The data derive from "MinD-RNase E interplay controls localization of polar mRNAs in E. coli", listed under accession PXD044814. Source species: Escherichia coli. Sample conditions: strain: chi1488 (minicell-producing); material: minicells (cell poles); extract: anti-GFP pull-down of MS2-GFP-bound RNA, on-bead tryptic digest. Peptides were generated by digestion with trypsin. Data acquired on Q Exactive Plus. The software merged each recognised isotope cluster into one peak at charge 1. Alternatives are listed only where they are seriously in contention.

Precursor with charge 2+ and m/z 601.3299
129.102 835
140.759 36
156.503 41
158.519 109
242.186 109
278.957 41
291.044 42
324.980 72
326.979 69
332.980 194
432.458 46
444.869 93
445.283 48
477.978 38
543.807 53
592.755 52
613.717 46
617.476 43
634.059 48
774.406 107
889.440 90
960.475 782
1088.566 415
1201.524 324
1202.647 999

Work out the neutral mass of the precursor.
It is 1200.645 Da, since (m/z − 1.00728) × 2 gives that value.

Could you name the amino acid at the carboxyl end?
The residue is lysine (K).

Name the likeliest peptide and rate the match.
* IKADAEEAARK (0.99)

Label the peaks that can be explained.
y1-H2O = 129.10, y9 = 960.48, y10 = 1088.57, b2 = 242.19, y7 = 774.41, y8 = 889.44, y4 = 445.28

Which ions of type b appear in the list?
b2.

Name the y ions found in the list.
y4, y7, y8, y9 and y10.

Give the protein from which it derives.
Glycine--tRNA ligase beta subunit (glyS, P67031), residues 226 to 236.